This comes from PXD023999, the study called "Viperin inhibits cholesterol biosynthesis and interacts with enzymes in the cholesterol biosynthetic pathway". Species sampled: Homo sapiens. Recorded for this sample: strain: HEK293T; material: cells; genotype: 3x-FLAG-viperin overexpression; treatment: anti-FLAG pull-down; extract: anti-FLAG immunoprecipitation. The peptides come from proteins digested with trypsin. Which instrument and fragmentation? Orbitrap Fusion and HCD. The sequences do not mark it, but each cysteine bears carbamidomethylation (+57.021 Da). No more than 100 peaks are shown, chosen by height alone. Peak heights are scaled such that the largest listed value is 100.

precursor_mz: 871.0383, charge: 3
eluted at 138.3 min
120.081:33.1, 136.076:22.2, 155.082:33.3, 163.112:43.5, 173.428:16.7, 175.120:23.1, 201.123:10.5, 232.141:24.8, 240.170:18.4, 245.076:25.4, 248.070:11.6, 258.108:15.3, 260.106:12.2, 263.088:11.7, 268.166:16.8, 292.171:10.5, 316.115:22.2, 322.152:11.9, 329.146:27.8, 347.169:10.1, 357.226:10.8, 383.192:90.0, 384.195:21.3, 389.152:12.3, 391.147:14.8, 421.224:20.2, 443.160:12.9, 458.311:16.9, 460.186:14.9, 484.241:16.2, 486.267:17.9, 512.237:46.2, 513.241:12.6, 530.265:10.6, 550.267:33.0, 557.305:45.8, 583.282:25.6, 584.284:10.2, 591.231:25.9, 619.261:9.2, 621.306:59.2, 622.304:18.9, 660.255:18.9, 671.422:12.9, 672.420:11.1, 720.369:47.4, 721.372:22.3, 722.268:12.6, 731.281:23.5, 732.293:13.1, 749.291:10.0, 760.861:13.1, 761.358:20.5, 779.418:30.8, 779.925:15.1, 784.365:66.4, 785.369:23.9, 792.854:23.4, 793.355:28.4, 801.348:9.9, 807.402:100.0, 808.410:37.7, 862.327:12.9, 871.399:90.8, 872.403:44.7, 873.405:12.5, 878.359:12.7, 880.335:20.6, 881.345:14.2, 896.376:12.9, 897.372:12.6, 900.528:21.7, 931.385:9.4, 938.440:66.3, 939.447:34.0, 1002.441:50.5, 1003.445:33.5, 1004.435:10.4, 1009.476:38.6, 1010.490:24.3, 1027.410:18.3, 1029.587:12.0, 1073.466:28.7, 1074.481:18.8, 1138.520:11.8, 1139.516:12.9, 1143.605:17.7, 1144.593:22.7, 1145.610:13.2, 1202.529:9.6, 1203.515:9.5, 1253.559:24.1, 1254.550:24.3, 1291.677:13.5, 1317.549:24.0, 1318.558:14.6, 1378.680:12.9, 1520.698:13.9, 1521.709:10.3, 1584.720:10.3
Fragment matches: y1 +R 175.12, y2 +M(+15.99) 322.15, y3 +V 421.22, y4 +E 550.27, y5 +A 621.31, y6 +Y 784.37, y8 +MS 1002.44, y9 +A 1073.47, y10 +E 1202.53, y11 +D 1317.55, y14 +PGI 1584.72, y14++ 792.85, b2 +MM 263.09, b3 +Q 391.15, b5 +EA 591.23, b6 +M 722.27, b8 +SA 880.34, b9 +F 1027.41, y3-CH4SO 357.23, y4-CH4SO 486.27, y5-CH4SO 557.31, y6-CH4SO 720.37, y7-CH4SO 807.40, y8-CH4SO 938.44, y9-CH4SO 1009.48, y10-CH4SO 1138.52, y14-CH4SO++ 760.86, b2-H2O 245.08, b8-H2O 862.33, int. PGI 268.17, int. DEA 316.12, int. QEA 329.15, int. PGID 383.19, int. MQE 389.15, int. MQEA 460.19, int. PGIDE 512.24, Imm-F 120.08, Imm-Y 136.08, int. PGID isotope 384.20, int. PGIDE isotope 513.24, y6-CH4SO isotope 721.37, y14-CH4SO++ isotope 761.36, y6 isotope 785.37, y14++ isotope 793.36, y7-CH4SO isotope 808.41, b8 isotope 881.35, y8-CH4SO isotope 939.45, y8 isotope 1003.45, y10-CH4SO isotope 1139.52, y11 isotope 1318.56
Hits:
1. MMQEAMSAFPGIDEAMSYAEVM(+15.99)R - 99%
Calculated monoisotopic mass: 2610.0933 Da
Precursor error: -0.1 ppm
Taxon: Homo sapiens
Neutral mass: 2610.093 Da
Order taken from the database: E4-A5, S7-A8, P10-I12, M16-S17